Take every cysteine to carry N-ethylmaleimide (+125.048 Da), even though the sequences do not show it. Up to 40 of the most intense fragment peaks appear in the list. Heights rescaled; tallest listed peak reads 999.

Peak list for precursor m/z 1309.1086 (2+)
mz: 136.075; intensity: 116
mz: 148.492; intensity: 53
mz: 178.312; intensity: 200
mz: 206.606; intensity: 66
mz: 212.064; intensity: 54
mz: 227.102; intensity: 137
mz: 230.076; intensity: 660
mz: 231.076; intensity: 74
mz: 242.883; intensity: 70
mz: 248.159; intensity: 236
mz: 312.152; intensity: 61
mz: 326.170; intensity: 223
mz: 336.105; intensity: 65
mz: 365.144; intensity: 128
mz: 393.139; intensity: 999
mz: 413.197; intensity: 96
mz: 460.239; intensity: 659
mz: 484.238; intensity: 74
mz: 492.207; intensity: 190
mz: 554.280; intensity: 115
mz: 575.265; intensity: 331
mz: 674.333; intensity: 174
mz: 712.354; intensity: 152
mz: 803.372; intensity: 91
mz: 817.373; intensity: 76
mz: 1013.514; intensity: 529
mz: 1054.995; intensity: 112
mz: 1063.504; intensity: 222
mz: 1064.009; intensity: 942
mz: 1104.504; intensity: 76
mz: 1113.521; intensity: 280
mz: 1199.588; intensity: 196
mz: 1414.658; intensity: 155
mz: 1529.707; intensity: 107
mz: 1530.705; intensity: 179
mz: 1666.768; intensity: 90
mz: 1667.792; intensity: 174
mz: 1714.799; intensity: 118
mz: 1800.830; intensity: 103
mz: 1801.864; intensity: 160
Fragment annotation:
136.075  immonium Y
212.064  b2-H2O
227.102  PE internal
230.076  b2
248.159  y2
312.152  VDP internal
326.170  VPE internal
365.144  a3
393.139  b3
460.239  y4
484.238  PEVSA internal
492.207  b4
554.280  PLEVD internal
575.265  y5
674.333  y6
803.372  y7
817.373  b7
1013.514  y9
1054.995  y20-NH3^2
1063.504  y20^2
1199.588  y11
1414.658  y13
1529.707  y14
1530.705  y14+i
1800.830  y17
Peptide call: DNYVPEVSALDSQGEPLEVDPDTK
Certainty: very strong, 99%
Close rivals: none found
PTMs: none; Elemental formula: C112H173N27O45; Precursor mass error: -2.0 ppm; Share of listed intensity explained: 69%; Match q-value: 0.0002; Measured neutral mass: 2616.203 Da; Residues the ladder does not order: D1-N2, P5-V7, S8-L10, S12-Q13, G14-E15, P16-L17, P21-D22, T23-K24

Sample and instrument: Species listed for the study: Yarrowia lipolytica and Rhodotorula toruloides. The proteins were cleaved with trypsin. Fragment ions were generated by HCD.